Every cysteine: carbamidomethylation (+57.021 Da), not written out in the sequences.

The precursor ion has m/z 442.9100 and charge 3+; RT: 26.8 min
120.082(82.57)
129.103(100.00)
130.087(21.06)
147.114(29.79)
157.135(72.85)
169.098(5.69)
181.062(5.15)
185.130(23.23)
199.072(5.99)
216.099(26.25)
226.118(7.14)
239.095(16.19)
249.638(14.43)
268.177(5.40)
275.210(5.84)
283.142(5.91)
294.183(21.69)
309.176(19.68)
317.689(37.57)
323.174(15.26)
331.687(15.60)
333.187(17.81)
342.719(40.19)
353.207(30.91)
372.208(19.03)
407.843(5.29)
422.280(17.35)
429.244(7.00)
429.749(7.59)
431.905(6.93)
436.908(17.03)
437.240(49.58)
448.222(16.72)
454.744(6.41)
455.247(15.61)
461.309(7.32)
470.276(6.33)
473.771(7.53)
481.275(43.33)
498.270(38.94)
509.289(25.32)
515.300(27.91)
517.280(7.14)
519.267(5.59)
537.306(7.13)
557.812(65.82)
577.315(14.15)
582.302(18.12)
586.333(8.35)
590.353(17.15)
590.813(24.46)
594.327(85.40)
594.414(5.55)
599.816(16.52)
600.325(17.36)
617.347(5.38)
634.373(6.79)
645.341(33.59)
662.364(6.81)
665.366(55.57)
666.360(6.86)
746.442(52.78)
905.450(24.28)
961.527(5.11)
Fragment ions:
* 120.08 = Imm-F
* 129.10 = y1-H2O
* 130.09 = y1-NH3
* 147.11 = y1
* 249.64 = b4-NH3²⁺
* 268.18 = b2-NH3
* 294.18 = y2
* 323.17 = b5-NH3²⁺
* 331.69 = b5²⁺
* 333.19 = y6²⁺
* 422.28 = y3
* 436.91 = prec-H2O³⁺
* 437.24 = prec-NH3³⁺
* 448.22 = internal-GDKF
* 498.27 = b4-NH3
* 515.30 = b4
* 517.28 = b9²⁺
* 537.31 = y4
* 582.30 = b10-NH3²⁺
* 590.81 = b10²⁺
* 594.33 = y5
* 599.82 = y10²⁺
* 634.37 = a5
* 645.34 = b5-NH3
* 662.36 = b5
* 665.37 = y6
* 905.45 = b8
Assignment: KRTEFAGDKFK - 90%
Formula: C60H95N17O17; Theoretical neutral mass: 1325.7092 Da; Intensity explained: 54%; Bonds covered: 8 of 10; Source protein: Mitochondrial import inner membrane translocase subunit TIM44 (TIMM44, O43615); Position in protein: 209-219; Measured neutral mass: 1325.708 Da; Residues whose order the peaks leave open: R2-E4

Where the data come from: Sample: Homo sapiens. Digestion enzyme: trypsin. Ions fragmented via HCD.